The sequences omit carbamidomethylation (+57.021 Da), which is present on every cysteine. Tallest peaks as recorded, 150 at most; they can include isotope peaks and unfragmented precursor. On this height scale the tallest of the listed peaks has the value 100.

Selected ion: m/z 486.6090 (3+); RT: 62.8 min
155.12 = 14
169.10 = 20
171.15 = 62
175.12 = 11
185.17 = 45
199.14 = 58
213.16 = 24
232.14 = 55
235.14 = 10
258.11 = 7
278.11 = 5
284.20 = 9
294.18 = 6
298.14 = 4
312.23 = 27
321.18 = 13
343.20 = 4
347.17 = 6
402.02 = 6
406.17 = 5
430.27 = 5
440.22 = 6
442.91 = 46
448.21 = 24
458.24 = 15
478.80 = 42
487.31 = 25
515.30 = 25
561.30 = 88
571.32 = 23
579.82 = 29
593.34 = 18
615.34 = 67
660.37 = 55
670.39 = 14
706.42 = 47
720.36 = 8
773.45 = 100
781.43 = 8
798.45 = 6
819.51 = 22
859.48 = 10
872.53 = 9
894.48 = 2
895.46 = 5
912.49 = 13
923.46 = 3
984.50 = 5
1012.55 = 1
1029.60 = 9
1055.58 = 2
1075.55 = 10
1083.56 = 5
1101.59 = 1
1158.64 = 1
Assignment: GLLVYNQVLHSSK
Probability: 99%
Close rivals: none found
PTMs: none | Elemental formula: C66H108N18O19 | Monoisotopic mass: 1456.8038 Da | Mass error: +0.9 ppm | Intensity explained: 16% | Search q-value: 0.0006 | From protein: Complement C4 (LOC106612870, A0A1S3T028) | Organism: Salmo salar | Measured neutral mass: 1456.805 Da
Interpreted peaks:
321.18 → y3
458.24 → y4
571.32 → y5
670.39 → y6
798.45 → y7
912.49 → y8
1075.55 → y9
284.20 → b3
660.37 → b6
440.22 → y4-H2O
781.43 → y7-NH3
894.48 → y8-H2O
895.46 → y8-NH3
Looks chimeric with: VVLVLTDGR [z=2] - y1 175.12, b2 199.14, y2 232.14, b3 312.23, y3 347.17, y4 448.21, y5 561.30, y7 773.45

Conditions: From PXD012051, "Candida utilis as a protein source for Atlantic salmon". Sample species: Salmo salar. Protein digestion was performed with trypsin. The instrument in this experiment was Q Exactive.